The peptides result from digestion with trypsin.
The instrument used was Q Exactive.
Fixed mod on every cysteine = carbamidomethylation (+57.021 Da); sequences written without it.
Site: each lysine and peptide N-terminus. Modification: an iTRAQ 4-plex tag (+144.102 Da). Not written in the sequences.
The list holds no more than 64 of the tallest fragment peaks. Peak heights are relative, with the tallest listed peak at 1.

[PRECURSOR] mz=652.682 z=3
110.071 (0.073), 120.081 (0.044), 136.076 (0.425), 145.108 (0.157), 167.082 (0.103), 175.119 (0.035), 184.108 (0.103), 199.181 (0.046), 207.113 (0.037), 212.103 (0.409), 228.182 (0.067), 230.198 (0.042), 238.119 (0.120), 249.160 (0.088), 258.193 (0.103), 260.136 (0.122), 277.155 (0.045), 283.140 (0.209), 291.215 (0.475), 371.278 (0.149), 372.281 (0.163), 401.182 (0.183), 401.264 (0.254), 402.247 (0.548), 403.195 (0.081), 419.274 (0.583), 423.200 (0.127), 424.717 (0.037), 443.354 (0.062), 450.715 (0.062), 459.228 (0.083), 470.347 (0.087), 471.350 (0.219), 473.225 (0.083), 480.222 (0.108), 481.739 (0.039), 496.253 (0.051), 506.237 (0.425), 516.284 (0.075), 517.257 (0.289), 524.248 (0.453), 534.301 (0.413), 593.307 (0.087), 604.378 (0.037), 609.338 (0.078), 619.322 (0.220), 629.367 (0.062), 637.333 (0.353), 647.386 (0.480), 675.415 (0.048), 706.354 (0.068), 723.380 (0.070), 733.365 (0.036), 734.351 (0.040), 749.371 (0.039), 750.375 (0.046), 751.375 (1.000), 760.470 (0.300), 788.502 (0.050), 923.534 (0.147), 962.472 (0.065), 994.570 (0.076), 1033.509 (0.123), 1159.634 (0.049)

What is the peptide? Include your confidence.
DYTINPNAYLLDQK (confidence 99%)

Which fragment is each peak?
mz,ion
136.076,imm(Y)
145.108,cleaved tag
184.108,NP-CO internal
212.103,NP internal
249.160,YL-CO internal
260.136,b1
277.155,YL internal
283.140,PNA internal
291.215,y1
401.264,y2-H2O
402.247,y2-NH3
419.274,y2
423.200,b2
496.253,a3
506.237,b3-H2O
524.248,b3
534.301,y3
609.338,a4
619.322,b4-H2O
637.333,b4
647.386,y4
723.380,a5
733.365,b5-H2O
734.351,b5-NH3
751.375,b5
760.470,y5
923.534,y6
962.472,b7
994.570,y7
1033.509,b8

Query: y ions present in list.
y1, y2, y3, y4, y5, y6 and y7.

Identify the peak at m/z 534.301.
Ion: y3. m/z: 534.301. Corresponds to the last 3 residues (DQK), charge 1+.

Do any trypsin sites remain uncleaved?
None were missed.